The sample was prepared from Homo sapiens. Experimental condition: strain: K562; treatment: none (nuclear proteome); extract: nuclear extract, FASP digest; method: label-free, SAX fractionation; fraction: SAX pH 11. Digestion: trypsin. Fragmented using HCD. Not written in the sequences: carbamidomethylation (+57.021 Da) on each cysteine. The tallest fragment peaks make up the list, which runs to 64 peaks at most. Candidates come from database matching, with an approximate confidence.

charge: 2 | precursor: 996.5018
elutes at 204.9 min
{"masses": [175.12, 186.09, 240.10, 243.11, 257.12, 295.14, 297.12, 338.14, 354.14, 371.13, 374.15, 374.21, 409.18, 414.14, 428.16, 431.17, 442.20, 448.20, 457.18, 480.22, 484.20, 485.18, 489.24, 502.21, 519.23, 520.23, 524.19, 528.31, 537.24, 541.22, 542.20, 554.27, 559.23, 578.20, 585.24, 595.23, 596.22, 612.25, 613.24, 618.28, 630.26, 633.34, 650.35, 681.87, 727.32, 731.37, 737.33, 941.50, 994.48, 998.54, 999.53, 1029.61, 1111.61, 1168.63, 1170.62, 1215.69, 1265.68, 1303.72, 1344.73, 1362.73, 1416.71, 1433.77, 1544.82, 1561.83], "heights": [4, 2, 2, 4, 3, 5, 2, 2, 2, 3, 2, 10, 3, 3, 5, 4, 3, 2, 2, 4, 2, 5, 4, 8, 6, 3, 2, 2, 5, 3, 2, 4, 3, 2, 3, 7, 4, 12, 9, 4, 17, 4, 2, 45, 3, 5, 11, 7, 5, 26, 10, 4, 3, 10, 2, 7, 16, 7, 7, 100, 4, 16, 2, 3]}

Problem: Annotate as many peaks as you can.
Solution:
  175.12 y1 +R
  374.21 y3 +QA
  489.24 y4 +D
  618.28 y5 +E
  731.37 y6 +L
  941.50 y8 +PI
  1111.61 y10 +LG
  1168.63 y11 +G
  1265.68 y12 +P
  633.34 y12^2+
  1362.73 y13 +P
  681.87 y13^2+
  1433.77 y14 +A
  1561.83 y15 +Q
  431.17 b5
  559.23 b6 +Q
  630.26 b7 +A
  727.32 b8 +P
  994.48 b11 +PGL
  1344.73 y13-H2O
  1544.82 y15-NH3
  414.14 b5-NH3
  541.22 b6-H2O
  542.20 b6-NH3
  612.25 b7-H2O
  613.24 b7-NH3
  186.09 int GQ
  243.11 int GGQ
  257.12 int QQ
  374.15 int MGGQ

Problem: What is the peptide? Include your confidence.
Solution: {"GMGGQQAPPGLGPILEDQAR": "very strong, 99%"}

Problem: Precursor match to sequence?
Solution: Theoretical m/z = 996.5020, thus error = -0.2 ppm.

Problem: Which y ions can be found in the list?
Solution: y1, y3, y4, y5, y6, y8, y10, y11, y12, y13, y14 and y15.